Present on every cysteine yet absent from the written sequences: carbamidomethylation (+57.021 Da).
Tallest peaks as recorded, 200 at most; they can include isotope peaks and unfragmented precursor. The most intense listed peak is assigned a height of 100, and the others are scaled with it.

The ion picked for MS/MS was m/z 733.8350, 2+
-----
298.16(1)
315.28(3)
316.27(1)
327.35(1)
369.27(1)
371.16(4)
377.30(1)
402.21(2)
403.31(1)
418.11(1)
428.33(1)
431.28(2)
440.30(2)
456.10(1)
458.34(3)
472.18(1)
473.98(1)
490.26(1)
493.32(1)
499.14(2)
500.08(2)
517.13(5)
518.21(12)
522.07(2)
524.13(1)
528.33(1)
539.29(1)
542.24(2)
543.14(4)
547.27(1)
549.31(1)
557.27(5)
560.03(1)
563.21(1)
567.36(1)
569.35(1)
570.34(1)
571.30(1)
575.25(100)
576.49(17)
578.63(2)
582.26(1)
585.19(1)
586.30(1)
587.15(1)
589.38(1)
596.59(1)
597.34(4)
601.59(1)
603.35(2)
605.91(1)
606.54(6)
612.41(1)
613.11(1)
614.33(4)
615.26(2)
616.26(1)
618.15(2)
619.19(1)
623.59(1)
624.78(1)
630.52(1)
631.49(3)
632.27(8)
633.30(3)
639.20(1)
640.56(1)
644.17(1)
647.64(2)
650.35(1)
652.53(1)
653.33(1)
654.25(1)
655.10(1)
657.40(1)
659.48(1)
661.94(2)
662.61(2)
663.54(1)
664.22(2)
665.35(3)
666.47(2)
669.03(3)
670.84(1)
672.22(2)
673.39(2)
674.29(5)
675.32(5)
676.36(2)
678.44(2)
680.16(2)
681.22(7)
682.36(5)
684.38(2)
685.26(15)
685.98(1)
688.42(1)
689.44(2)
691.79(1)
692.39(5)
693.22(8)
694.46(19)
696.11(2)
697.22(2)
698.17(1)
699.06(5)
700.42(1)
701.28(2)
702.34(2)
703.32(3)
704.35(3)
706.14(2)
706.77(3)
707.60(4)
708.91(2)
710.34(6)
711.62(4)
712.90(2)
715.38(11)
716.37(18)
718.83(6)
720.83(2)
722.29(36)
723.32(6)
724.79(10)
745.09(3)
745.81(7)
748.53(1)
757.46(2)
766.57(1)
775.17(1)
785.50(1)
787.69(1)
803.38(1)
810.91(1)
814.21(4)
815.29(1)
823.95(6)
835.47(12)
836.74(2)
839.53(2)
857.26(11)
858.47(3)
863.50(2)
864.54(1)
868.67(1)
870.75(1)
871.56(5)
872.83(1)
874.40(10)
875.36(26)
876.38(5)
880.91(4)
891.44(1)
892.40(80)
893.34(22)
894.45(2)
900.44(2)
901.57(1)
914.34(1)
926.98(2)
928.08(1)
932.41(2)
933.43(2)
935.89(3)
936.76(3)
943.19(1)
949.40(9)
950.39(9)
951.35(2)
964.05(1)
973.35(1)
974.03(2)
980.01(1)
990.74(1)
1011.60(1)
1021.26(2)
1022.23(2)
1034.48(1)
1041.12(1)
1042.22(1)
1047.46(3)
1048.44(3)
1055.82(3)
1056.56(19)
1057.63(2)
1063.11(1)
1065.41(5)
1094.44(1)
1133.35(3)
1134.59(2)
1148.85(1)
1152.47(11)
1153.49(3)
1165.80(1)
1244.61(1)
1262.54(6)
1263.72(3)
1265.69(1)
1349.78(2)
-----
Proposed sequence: SNISDDLFGPSESV
Reliability: 99%
Modified residues: none | Calculated monoisotopic mass: 1465.6573 Da | Share of listed intensity explained: 47% | Cleavages seen: 8 of 13 | Protein's organism: Mus musculus | Measured neutral mass: 1465.655 Da | Peptide ends: one end was not made by the enzyme | Order taken from the database: S1-I3, P10-E12, S13-V14
Fragment annotation: 315.28: b3 | 499.14: b5-H2O | 517.13: b5 | 518.21: y5 | 557.27: y6-H2O | 575.25: y6 | 632.27: b6 | 633.30: b6 isotope | 722.29: y7 | 723.32: y7 isotope | 724.79: precursor-H2O++ | 835.47: y8 | 874.40: b8-H2O | 875.36: b8-NH3 | 876.38: b8-NH3 isotope | 892.40: b8 | 893.34: b8 isotope | 949.40: b9 | 950.39: y9 | 951.35: y9 isotope | 1047.46: y10-H2O | 1065.41: y10 | 1152.47: y11 | 1153.49: y11 isotope | 1262.54: b12 | 1263.72: b12 isotope

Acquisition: The sample originates from Mus musculus. The sample: strain: Neuro2A; material: cells; extract: anti-FLAG immunoprecipitate, SDS-PAGE separated. The proteins had been digested by trypsin. The data come from LTQ Orbitrap. Fragment tolerance: 0.5 m/z.